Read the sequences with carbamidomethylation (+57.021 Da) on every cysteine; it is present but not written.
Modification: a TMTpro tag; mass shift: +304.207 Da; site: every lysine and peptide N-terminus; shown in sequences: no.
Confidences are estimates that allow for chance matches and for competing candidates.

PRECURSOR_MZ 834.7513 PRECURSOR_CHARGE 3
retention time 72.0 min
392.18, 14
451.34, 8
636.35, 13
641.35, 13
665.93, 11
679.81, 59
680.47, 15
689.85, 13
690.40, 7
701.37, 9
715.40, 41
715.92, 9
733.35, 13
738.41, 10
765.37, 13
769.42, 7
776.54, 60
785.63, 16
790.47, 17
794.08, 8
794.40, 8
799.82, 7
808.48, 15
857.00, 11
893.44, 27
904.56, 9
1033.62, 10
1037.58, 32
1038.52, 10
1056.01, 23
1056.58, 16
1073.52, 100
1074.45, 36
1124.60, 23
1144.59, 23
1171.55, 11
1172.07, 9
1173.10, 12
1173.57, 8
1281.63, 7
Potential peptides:
#1 AFSQLADSPHAPADVIADCGR - probable, 90%
PTMs: only the fixed ones | Precursor error: +1.1 ppm | Cleavages seen: 9 of 20 | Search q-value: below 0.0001 | Residues the ladder does not order: A1-Q4, L5-D7, P12-A13, V15-D18, C19-R21
Annotated peaks: {"y3": 392.18, "y7": 790.47, "y10": 1073.52, "y11": 1144.59, "y12": 1281.63, "y12²⁺": 641.35, "y13²⁺": 689.85, "y14²⁺": 733.35, "b4": 738.41, "b7": 1037.58, "b8": 1124.60, "b10²⁺": 679.81, "b11²⁺": 715.40, "b13²⁺": 799.82, "b14²⁺": 857.00, "b18²⁺": 1056.01, "b6-H2O": 904.56, "b7 iso1": 1038.52, "y10 iso1": 1074.45}

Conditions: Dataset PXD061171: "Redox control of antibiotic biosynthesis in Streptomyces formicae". organism=Streptomyces formicae. The sample: material: whole-cell biomass; medium: SFM agar; time: 5 days growth. The protease here was trypsin. Instrument: Orbitrap Eclipse (fragmentation by CID). Fragment tolerance: 0.5 m/z.